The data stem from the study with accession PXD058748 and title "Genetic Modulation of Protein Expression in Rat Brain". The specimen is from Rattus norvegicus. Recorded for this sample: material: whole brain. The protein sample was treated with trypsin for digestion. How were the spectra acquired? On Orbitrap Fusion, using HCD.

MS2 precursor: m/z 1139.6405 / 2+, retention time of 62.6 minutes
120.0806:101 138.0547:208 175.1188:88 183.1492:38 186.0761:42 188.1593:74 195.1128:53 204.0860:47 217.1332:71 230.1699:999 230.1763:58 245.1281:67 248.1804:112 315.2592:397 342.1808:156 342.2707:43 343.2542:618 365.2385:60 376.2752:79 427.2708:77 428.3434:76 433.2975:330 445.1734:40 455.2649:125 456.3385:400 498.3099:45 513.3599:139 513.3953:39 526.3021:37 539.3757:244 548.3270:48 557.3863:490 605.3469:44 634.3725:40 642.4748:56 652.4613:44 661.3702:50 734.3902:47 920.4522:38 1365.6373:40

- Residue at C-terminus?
  K, that is, lysine.

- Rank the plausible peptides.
  #1 [+229.1629]-IITIPPFLAYGEEGDGK[+229.1629] (confidence 99%)

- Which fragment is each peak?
  376.2752 is y1; 433.2975 is y2; 548.3270 is y3; 605.3469 is y4; 734.3902 is y5; 920.4522 is y7; 343.2542 is b1; 456.3385 is b2; 557.3863 is b3; 539.3757 is b3-18; 652.4613 is b4-18; 315.2592 is a1; 428.3434 is a2; 195.1128 is int. PP; 217.1332 is int. PF-28; 245.1281 is int. PF; 342.1808 is int. PPF; 455.2649 is int. IPPF; 526.3021 is int. PPFLA; 120.0806 is immonium F; 230.1699 is whole tag

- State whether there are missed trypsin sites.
  Missed sites: 0.

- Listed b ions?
  b1, b2 and b3.

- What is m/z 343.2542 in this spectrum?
  The peak at m/z 343.2542 comes from b1, that is, the first residue (I), charge 1+.

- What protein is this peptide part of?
  Peptidyl-prolyl cis-trans isomerase FKBP9 (Fkbp9, Q66H94), residues 220 to 236.